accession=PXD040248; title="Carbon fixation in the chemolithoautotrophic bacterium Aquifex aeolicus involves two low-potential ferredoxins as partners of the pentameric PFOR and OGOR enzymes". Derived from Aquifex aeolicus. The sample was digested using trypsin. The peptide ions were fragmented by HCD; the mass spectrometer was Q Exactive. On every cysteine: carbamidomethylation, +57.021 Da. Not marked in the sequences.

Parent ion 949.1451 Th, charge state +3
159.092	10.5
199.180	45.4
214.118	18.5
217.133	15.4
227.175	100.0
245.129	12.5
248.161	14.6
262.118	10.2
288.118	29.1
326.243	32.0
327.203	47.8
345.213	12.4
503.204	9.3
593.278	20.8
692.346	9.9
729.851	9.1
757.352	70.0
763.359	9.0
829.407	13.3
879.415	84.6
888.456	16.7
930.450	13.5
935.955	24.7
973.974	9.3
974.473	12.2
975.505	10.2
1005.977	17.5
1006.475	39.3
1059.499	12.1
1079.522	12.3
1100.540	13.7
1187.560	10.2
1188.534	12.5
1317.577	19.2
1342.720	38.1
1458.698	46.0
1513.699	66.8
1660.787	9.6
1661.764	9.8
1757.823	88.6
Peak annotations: 248.161 (y2) | 593.278 (y5) | 692.346 (y6) | 829.407 (y7) | 930.450 (y8) | 1059.499 (y9) | 1188.534 (y10) | 1317.577 (y11) | 1513.699 (y13) | 757.352 (y13++) | 1660.787 (y14) | 1757.823 (y15) | 879.415 (y15++) | 935.955 (y16++) | 1079.522 (y19++) | 227.175 (b2) | 326.243 (b3) | 975.505 (b9) | 199.180 (a2) | 217.133 (int. PF-CO) | 245.129 (int. PF) | 262.118 (int. FN) | 288.118 (int. SEA)
Best match: ILVFNTSEALPFPVEEETHVSEETK 0.99
Modifications: none
Monoisotopic mass: 2844.4069 Da
Share of listed intensity explained: 69%
Taxon: Aquifex aeolicus